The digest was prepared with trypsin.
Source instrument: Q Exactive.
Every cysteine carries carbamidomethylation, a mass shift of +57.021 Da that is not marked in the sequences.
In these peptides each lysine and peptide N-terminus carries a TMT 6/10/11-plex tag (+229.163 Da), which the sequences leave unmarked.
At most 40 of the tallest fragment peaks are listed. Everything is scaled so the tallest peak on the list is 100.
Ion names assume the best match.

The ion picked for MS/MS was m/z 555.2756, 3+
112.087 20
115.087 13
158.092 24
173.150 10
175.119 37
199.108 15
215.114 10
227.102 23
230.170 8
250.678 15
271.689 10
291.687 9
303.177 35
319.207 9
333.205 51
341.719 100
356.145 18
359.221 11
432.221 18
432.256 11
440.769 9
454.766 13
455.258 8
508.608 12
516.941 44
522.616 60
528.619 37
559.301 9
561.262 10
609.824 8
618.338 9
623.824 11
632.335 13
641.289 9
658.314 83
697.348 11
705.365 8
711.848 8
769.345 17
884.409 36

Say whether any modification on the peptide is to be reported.
The answer is yes: phosphorylation on T4.

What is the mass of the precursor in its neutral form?
A neutral mass of 1662.805 Da follows from (m/z − 1.00728) × 3.

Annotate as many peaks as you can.
y1 at 175.119, y3 at 303.177, y4 at 432.221, y5 at 561.262, y6 at 658.314, y8 at 884.409, b2++ at 271.689, y1-NH3 at 158.092, y2-NH3 at 215.114, y6-NH3 at 641.289, y7-H2O at 769.345, b3-NH3++ at 291.687, b4-H3PO4++ at 341.719, b6-H3PO4++ at 454.766, b9-H3PO4++ at 632.335, precursor-H3PO4+++ at 522.616, int. PE-CO at 199.108, int. PE at 227.102, int. EPE at 356.145, immonium R-NH3 at 112.087, whole tag at 230.170

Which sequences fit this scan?
RRGT[+79.9663]PEPEEAGR (0.99)